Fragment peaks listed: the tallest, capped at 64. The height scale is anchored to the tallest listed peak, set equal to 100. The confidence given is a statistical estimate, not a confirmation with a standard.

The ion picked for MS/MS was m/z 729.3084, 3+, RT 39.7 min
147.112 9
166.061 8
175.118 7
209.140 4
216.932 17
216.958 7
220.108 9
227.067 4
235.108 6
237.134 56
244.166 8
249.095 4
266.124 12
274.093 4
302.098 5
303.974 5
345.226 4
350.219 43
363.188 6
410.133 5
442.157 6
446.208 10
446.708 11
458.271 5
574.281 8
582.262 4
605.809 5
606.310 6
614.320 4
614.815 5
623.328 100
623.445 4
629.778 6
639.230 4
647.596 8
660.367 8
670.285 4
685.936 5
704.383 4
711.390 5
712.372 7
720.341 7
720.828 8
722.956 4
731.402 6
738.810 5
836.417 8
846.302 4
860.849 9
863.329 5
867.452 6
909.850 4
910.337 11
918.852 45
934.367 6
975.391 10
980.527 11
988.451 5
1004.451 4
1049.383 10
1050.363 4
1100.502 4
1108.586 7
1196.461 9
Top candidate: no reliable match

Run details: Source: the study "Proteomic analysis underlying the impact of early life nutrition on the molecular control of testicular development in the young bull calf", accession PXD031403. Origin (species): Bos taurus. Sample details: material: testes parenchyma. Peptides were generated by digestion with trypsin. Note that the data were acquired on Q Exactive with HCD fragmentation.